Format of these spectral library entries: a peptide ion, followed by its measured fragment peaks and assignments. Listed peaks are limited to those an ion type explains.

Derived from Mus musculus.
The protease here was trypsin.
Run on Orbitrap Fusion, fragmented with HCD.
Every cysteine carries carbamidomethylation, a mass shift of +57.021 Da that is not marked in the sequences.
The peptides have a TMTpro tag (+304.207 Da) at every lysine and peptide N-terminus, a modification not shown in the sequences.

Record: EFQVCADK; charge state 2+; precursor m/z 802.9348
709.386 | 100 b3
451.322 | 94 y1
434.259 | 78 b1
797.417 | 69 y4
808.454 | 58 b4
1154.550 | 51 b7
1171.609 | 39 y7
581.327 | 39 b2
896.484 | 38 y5
305.215 | 36 cleaved tag
968.489 | 35 b5
566.350 | 32 y2
637.386 | 27 y3
681.392 | 25 a3
780.459 | 19 a4
1039.527 | 15 b6
406.265 | 13 a1
1024.541 | 12 y6
1007.521 | 12 y6-17
120.081 | 11 imm F
553.333 | 10 a2
102.055 | 6 imm E
Conf.: 0.99

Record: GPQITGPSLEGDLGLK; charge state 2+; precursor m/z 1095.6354
451.322 | 100 y1
587.348 | 99 b3
700.433 | 79 b4
672.439 | 59 a4
1389.799 | 59 y11
621.427 | 58 y3
906.560 | 57 y6
734.514 | 57 y4
362.237 | 51 b1
801.482 | 50 b5
1086.625 | 40 p-18^2+
1490.845 | 40 y12
305.215 | 39 cleaved tag
1035.602 | 37 y7
858.499 | 34 b6
559.355 | 32 a3
1456.751 | 30 b12
1332.766 | 30 y10
564.407 | 25 y2
226.120 | 21 internal PQ
Conf.: 0.99

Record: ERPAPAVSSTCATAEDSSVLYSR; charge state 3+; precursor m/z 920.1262
811.433 | 100 y7
1227.586 | 76 y11
730.880 | 75 b11^2+
1299.622 | 72 y12 M+1
1055.499 | 65 y9
1126.537 | 64 y10
1298.622 | 64 y12
926.460 | 38 y8
766.399 | 38 b12^2+
650.864 | 35 b10^2+
816.922 | 32 b13^2+
641.859 | 30 b10-18^2+
852.438 | 25 b14^2+
538.300 | 24 y4
556.825 | 22 b8^2+
637.367 | 20 y5
1458.661 | 20 y13
600.342 | 19 b9^2+
914.126 | 18 p-18^3+
916.959 | 17 b15^2+
175.119 | 17 y1
741.424 | 17 b4-17
997.616 | 17 a7
843.437 | 16 b14-18^2+
909.512 | 16 b6-17
807.919 | 16 b13-18^2+
463.773 | 16 b6^2+
1025.604 | 16 b7
1061.509 | 15 b18^2+
721.877 | 15 b11-18^2+
908.455 | 15 y8-18
245.125 | 15 y2-17
513.307 | 14 b7^2+
262.152 | 14 y2
974.476 | 13 b16^2+
724.397 | 13 y6
425.216 | 13 y3
173.092 | 13 internal AT
591.337 | 12 b9-18^2+
1108.518 | 11 y10-18
Conf.: 0.99